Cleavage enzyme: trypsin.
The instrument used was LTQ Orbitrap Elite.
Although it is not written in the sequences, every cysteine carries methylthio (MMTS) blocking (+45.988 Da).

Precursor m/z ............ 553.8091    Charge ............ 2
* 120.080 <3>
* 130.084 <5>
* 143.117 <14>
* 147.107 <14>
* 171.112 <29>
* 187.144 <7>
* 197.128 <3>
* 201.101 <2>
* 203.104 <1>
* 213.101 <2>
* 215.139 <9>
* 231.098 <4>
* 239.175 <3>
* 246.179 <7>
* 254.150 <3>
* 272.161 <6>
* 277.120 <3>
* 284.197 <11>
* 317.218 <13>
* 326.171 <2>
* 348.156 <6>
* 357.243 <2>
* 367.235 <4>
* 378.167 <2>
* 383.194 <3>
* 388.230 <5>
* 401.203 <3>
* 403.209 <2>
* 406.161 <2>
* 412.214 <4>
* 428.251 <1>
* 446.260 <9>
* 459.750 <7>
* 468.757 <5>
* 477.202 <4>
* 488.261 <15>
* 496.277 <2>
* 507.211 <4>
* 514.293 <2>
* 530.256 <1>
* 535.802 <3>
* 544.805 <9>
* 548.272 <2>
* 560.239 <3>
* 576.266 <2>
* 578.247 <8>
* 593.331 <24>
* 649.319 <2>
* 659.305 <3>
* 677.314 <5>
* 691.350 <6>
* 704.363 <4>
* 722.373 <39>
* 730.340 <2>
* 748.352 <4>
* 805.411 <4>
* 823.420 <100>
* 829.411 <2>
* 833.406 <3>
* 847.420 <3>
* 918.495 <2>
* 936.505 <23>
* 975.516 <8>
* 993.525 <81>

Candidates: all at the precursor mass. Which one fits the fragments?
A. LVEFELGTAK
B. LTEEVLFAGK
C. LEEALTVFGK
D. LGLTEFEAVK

Option D: LGLTEFEAVK. In terms of matched b and y ions, the counts are 1 for A, 2 for B, 1 for C and 13 for D.

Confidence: 99%
Ions assigned:
imm(F)	120.08
y1-NH3	130.08
a2	143.12
b2	171.11
int(LT-CO)	187.14
int(LT-H2O)	197.13
int(TE-CO)	203.10
int(LT)	215.14
int(TE)	231.10
y2	246.18
int(GLT-H2O)	254.15
int(GLT)	272.16
int(EF)	277.12
b3	284.20
y3	317.22
int(FEA)	348.16
b4-H2O	367.24
int(TEF)	378.17
int(GLTE)	401.20
y7-H2O^2	403.21
int(EFE)	406.16
y7^2	412.21
y4-H2O	428.25
y4	446.26
y8-H2O^2	459.75
y8^2	468.76
int(EFEA)	477.20
y9-H2O^2	488.26
b5-H2O	496.28
int(TEFE)	507.21
b5	514.29
precursor-H2O^2	544.81
y5	593.33
y6-H2O	704.36
y6	722.37
y7-H2O	805.41
y7	823.42
y8-H2O	918.50
y8	936.51
y9-H2O	975.52
y9	993.53